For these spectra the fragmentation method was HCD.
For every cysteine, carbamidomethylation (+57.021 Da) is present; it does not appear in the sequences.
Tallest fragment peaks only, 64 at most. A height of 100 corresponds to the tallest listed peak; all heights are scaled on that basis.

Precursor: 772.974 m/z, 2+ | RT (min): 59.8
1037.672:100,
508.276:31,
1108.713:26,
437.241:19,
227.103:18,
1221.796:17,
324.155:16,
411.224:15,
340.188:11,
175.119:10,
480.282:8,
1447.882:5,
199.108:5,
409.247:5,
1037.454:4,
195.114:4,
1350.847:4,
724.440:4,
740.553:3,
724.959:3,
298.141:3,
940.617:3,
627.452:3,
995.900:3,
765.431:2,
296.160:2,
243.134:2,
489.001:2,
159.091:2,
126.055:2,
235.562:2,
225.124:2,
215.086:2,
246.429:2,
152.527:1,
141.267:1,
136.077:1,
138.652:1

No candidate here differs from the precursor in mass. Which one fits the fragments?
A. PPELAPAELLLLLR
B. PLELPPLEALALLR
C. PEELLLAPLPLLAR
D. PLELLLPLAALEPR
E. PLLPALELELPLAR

Selected: A, PPELAPAELLLLLR.

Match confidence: firm, 99%
Annotated peaks: 1037.67 -> y(9); 508.28 -> b(5); 1108.71 -> y(10); 437.24 -> b(4); 227.10 -> PE internal; 1221.80 -> y(11); 324.16 -> b(3); 411.22 -> PELA internal; 340.19 -> PEL internal; 175.12 -> y(1); 480.28 -> a(5); 1447.88 -> y(13); 199.11 -> PE-CO internal; 409.25 -> a(4); 195.11 -> b(2); 1350.85 -> y(12); 724.44 -> y(13)++; 740.55 -> y(6); 298.14 -> PAE internal; 940.62 -> y(8); 627.45 -> y(5); 296.16 -> a(3); 243.13 -> EL internal; 225.12 -> EL-H2O internal